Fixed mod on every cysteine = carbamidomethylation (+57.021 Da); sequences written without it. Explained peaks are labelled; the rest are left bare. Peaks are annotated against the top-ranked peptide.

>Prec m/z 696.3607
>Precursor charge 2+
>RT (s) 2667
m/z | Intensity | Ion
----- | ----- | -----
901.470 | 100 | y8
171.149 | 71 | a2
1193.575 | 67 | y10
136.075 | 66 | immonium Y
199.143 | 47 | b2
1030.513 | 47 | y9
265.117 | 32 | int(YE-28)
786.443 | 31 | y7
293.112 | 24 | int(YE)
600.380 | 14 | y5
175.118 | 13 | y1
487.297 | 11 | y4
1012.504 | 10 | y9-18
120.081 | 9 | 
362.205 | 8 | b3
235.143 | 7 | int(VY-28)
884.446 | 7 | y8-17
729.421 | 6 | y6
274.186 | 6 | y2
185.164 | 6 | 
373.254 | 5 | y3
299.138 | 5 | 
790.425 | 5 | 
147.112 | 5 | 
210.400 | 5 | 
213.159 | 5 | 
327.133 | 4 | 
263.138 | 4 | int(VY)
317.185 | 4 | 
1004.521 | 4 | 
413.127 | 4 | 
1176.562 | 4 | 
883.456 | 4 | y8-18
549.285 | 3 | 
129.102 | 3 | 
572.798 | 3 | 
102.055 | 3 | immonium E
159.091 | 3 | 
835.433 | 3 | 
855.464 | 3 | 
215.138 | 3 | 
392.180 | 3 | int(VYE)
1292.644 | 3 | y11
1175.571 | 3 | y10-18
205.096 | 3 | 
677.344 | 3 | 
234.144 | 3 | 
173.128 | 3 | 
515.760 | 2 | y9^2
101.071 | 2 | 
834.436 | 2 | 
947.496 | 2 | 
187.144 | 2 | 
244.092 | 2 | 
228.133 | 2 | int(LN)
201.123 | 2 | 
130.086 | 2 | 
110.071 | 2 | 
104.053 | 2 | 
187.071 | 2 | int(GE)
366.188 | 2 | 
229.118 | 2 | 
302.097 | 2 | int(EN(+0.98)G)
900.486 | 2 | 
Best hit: VVYEN(+0.98)GELNVVR
Match probability: 0.99
PTMs: deamidation on N5
Formula: C61H98N16O21
Cleavages seen: 11 of 11
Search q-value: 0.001
Observed mass: 1390.707 Da

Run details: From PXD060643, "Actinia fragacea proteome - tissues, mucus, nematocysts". Sample: Actinia fragacea. Experimental condition: material: nematocysts; extract: SDT buffer protein extract, trypsin digest. Peptides were produced with trypsin as the protease. Source instrument: Q Exactive HF.